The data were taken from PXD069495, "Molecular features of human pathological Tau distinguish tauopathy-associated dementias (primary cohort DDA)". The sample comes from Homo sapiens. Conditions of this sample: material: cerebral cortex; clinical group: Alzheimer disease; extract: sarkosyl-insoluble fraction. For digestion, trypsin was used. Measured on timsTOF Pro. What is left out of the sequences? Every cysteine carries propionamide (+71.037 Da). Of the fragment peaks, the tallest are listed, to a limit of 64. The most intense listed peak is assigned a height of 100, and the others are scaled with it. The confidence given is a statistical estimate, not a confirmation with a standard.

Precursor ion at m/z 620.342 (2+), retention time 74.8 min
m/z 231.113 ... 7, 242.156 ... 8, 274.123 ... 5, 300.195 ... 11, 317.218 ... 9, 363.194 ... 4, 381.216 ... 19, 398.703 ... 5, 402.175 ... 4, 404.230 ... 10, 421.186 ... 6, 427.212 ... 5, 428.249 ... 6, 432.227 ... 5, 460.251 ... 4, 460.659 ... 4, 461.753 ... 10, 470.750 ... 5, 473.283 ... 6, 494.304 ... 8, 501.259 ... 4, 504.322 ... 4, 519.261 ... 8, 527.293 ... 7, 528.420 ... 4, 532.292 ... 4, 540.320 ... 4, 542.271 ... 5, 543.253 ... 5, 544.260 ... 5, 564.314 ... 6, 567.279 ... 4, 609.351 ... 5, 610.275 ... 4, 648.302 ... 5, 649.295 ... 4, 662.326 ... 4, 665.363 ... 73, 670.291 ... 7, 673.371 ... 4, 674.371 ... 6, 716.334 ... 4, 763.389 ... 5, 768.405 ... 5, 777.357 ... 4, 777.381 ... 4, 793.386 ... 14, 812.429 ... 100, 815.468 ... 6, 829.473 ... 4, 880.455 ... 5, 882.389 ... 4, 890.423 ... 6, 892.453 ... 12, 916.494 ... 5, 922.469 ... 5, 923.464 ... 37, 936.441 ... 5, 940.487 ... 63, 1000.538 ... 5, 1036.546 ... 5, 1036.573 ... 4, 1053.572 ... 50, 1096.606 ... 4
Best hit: SVLQFGNISFK
Match confidence: 99%
Molecular formula: C58H90N14O16 | Monoisotopic mass: 1238.6659 Da
Peak assignments: 300.195 b3; 381.216 y3; 428.249 b4; 432.227 internal FGNI; 470.750 y8++; 494.304 y4; 527.293 y9++; 665.363 y6; 812.429 y7; 922.469 y8-H2O; 923.464 y8-NH3; 940.487 y8; 1036.546 y9-NH3; 1053.572 y9